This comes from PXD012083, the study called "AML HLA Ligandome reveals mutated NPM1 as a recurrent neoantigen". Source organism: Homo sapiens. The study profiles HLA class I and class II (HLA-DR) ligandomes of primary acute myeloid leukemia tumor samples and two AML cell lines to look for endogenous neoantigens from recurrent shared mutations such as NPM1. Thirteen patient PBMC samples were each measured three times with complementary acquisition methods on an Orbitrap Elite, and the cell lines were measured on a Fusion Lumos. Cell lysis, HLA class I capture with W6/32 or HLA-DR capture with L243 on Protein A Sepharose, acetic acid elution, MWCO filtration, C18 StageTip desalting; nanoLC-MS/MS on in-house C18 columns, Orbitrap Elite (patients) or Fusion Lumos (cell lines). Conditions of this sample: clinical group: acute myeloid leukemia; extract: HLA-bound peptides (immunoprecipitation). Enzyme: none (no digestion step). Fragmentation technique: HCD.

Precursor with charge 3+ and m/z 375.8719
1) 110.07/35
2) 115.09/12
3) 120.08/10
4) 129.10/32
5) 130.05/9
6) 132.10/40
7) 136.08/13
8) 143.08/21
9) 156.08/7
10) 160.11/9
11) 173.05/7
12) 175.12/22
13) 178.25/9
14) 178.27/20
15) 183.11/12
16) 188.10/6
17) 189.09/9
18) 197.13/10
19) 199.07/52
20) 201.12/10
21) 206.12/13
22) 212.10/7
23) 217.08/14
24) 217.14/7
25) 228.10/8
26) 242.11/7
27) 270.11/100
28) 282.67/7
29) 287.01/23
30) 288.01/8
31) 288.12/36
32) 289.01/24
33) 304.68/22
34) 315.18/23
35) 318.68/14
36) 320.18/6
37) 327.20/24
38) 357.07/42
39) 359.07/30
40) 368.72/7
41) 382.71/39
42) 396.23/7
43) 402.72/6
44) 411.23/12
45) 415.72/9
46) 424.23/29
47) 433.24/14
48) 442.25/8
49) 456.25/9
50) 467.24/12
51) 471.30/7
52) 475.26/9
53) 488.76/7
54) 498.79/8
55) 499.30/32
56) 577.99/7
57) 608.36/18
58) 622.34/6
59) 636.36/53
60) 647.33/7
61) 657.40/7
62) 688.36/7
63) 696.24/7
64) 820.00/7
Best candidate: TRLQHQTEL
How sure: almost certain, 98%
Mods: none; Elemental formula: C47H80N16O16; Calculated mass: 1124.5938 Da; Bond coverage: 5 of 8; Protein match: Serine/threonine-protein kinase TAO2 (TAOK2, Q9UL54); Precursor neutral mass: 1124.594 Da; Residues whose order the peaks leave open: T1-Q4
Interpreted peaks:
| m/z | ion |
|---|---|
| 110.07 | Imm-H |
| 132.10 | y1 |
| 318.68 | b5^2 |
| 382.71 | b6^2 |
| 424.23 | b7-18^2 |
| 433.24 | b7^2 |
| 471.30 | a4 |
| 488.76 | b8-18^2 |
| 499.30 | b4 |
| 608.36 | a5 |
| 636.36 | b5 |